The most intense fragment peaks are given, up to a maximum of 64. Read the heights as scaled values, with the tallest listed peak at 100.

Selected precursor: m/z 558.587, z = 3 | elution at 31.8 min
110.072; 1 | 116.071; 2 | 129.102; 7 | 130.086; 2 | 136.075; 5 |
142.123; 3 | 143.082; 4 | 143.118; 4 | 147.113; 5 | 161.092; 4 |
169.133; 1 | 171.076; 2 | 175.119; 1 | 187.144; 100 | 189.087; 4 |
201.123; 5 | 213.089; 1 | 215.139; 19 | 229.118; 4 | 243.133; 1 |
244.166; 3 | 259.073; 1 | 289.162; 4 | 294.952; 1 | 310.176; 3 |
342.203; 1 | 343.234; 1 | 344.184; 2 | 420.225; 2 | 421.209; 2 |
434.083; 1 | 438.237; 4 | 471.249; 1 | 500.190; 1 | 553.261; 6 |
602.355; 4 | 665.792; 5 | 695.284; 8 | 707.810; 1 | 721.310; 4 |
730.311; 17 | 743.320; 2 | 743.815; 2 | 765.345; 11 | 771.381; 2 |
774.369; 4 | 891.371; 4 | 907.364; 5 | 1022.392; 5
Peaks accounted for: 129.102 is y1-H2O; 130.086 is y1-NH3; 136.075 is Y immonium; 147.113 is y1; 187.144 is a2; 213.089 is int. DP; 215.139 is b2; 243.133 is int. IE; 310.176 is y2; 344.184 is b3; 420.225 is y3-H2O; 421.209 is y3-NH3; 438.237 is y3; 553.261 is y4; 665.792 is y10^2; 721.310 is y11-H2O^2; 730.311 is y11^2; 765.345 is y6
Interpretation: TIEYMRDPDDQYK (prob. 99%)
PTMs: none | Calculated mass: 1672.7403 Da | Share of listed intensity explained: 69% | Protein: U6 snRNA-associated Sm-like protein LSm7 (LSM7, Q9UK45) | Species: Homo sapiens

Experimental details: Species of origin: Homo sapiens. Peptide fragmentation: HCD.